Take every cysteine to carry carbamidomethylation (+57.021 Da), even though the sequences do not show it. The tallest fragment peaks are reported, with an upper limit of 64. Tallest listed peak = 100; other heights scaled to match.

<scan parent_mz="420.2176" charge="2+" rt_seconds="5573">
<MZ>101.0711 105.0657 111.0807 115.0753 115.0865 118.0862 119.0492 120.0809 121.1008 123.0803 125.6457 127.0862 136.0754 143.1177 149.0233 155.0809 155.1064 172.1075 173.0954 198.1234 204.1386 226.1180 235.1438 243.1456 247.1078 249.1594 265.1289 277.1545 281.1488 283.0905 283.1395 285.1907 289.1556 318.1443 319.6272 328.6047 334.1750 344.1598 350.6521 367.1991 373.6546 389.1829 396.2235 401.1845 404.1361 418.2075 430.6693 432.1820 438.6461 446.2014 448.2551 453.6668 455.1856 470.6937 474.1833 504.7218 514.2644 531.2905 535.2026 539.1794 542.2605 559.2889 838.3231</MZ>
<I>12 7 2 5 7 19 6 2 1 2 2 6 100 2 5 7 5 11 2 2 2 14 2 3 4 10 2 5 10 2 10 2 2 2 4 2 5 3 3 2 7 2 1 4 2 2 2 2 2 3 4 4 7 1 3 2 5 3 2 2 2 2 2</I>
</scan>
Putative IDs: {"YLGPQYV": "moderate, 75%"}
Neutral mass: 838.421 Da
Fragment matches:
mz,ion
136.0754,Y immonium
118.0862,y1
226.1180,PQ internal
101.0711,Q immonium
283.1395,GPQ internal
249.1594,a2
281.1488,y2
155.0809,GP internal
127.0862,GP-CO internal
334.1750,b3
277.1545,b2
531.2905,a5
446.2014,GPQY internal
559.2889,b5
389.1829,PQY internal
542.2605,b5-NH3
198.1234,PQ-CO internal
396.2235,LGPQ internal

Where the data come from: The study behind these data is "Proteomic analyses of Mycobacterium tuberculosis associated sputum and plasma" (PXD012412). Species listed for the study: Mycobacterium tuberculosis and Homo sapiens. Conditions of this sample: extract: FASP tryptic digest. Enzyme used for proteolysis: trypsin. The peptide ions were fragmented by HCD; the mass spectrometer was Q Exactive.